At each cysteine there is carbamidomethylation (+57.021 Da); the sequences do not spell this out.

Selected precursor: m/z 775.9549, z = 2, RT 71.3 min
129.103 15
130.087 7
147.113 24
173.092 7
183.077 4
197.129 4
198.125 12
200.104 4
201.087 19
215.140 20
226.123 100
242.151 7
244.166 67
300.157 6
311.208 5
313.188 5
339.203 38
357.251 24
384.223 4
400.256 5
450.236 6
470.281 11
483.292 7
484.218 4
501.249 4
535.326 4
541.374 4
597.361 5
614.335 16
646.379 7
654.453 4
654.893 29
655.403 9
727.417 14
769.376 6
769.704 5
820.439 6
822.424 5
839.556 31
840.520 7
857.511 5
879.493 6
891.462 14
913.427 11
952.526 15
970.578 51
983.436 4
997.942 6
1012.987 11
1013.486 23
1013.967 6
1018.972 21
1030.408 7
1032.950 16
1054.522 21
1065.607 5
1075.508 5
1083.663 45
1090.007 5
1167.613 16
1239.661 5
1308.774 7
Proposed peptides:
- ELPQIMGQLAILPK (99%)
Monoisotopic mass: 1549.8902 Da
Matched intensity: 41%
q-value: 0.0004
Source protein: ABC transporter, periplasmic substrate-binding protein, hypothetical (BruAb1_0010, Q57G01)
Protein positions: 190-203
Neutral mass: 1549.895 Da
Order not shown by the fragments: E1-L2, P3-Q4, M6-Q8, A10-I11
Ions assigned: 147.11 y1, 244.17 y2, 357.25 y3, 541.37 y5, 654.45 y6, 970.58 y9, 1083.66 y10, 1308.77 y12, 654.89 y12²⁺, 129.10 y1-H2O, 130.09 y1-NH3, 646.38 y12-NH3²⁺, 450.24 b4-H2O, 215.14 a2, 313.19 internal QLA, 339.20 internal LPQ

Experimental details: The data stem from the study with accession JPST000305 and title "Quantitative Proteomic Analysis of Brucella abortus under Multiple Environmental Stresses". The sample material stems from Brucella abortus. Recorded for this sample: strain: 104-M; material: cells. Protein cleavage by trypsin. Tandem mass spectra were obtained on Q Exactive.